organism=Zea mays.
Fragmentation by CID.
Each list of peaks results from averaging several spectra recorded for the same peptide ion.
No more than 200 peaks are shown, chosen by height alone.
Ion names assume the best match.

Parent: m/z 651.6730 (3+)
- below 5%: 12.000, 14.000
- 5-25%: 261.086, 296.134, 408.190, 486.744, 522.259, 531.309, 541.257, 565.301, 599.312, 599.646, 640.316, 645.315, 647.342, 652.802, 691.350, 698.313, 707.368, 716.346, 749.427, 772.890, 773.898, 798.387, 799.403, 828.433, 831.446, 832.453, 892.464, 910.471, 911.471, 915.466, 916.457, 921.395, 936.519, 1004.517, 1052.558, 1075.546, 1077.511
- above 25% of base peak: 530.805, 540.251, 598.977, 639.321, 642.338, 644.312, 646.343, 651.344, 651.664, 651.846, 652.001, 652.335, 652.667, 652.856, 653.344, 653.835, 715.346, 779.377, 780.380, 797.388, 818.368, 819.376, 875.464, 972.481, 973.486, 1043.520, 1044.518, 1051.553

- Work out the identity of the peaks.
  296.134 (b3), 408.190 (y3), 486.744 (y9++), 522.259 (y10++), 540.251 (b5), 541.257 (b5 M+1), 598.977 (y17+++), 599.312 (y17+++ M+1), 599.646 (y17+++ M+2), 639.321 (b6), 640.316 (b6 M+1), 644.312 (y5), 645.315 (y5 M+1), 646.343 (b14-H2O++), 651.664 (precursor+++), 652.001 (precursor+++ M+1), 652.335 (precursor+++ M+2), 652.667 (precursor+++ M+3), 698.313 (y6-NH3), 707.368 (y14++), 715.346 (y6), 716.346 (y6 M+1), 772.890 (y15++), 779.377 (b8-H2O), 780.380 (b8-H2O M+1), 797.388 (b8), 798.387 (b8 M+1), 799.403 (b8 M+2), 828.433 (y7), 892.464 (b9-H2O), 910.471 (b9), 911.471 (b9 M+1), 915.466 (y8), 916.457 (y8 M+1), 972.481 (y9), 973.486 (y9 M+1), 1043.520 (y10), 1044.518 (y10 M+1)

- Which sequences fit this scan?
  SAHLMVGTLAGSLAHVTC(cam)K (0.99)